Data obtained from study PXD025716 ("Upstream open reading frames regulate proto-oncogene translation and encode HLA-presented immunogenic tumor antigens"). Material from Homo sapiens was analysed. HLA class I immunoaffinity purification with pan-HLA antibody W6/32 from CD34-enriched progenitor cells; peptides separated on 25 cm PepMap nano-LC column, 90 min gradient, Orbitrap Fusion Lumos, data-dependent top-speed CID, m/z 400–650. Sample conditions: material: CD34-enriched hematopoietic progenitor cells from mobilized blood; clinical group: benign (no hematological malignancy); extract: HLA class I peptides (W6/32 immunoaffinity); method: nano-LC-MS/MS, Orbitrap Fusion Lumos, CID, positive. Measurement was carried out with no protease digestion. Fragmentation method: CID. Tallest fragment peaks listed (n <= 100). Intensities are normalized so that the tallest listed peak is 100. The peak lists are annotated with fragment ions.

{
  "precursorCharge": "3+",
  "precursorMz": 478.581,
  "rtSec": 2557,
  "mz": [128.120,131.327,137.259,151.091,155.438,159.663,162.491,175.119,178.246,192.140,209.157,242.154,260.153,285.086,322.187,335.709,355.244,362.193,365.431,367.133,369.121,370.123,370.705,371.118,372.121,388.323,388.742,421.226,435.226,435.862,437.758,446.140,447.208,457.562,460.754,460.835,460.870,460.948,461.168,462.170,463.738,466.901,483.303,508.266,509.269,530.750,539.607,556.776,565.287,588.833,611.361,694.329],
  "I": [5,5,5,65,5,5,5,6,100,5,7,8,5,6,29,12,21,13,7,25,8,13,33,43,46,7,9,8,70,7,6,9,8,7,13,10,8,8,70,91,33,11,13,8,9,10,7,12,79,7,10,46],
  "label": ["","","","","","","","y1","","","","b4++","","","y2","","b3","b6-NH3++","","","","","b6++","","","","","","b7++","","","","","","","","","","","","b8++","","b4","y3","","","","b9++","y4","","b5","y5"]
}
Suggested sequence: RVVQQEEGWFR (99%)
Theoretical neutral mass: 1432.7211 Da; Bonds covered: 8 of 10; Precursor neutral mass: 1432.721 Da; Residues whose order the peaks leave open: R1-V3